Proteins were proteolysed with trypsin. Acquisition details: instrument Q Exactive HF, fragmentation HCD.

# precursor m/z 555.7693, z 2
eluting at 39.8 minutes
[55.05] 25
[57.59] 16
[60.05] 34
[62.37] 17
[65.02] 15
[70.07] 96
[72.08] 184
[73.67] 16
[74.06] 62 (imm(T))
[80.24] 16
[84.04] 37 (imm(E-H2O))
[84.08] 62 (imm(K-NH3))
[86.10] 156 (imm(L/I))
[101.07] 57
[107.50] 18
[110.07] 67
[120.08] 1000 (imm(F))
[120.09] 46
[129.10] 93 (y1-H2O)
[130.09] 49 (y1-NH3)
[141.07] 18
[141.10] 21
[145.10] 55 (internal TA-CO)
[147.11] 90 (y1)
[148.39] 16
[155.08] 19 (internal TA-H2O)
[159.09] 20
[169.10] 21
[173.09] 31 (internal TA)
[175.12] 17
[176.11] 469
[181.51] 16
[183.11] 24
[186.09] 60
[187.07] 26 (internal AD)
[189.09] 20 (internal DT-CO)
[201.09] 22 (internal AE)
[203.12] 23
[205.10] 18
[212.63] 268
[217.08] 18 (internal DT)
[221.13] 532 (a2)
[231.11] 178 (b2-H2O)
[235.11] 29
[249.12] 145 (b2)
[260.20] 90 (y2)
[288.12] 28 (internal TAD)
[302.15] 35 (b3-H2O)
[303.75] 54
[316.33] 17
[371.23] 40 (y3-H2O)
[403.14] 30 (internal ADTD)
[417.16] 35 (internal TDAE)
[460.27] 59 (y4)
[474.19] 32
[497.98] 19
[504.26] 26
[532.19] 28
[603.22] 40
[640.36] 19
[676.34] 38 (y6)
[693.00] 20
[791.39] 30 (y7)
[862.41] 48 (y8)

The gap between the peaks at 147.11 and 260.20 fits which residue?
The two peaks differ by 113.09; this matches leucine or isoleucine (L/I), residue mass 113.08.

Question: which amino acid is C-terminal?
Lysine, symbol K.

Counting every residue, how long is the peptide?
It has 10 residues.

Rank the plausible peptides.
#1 FTADTDAEIK (prob. 99%)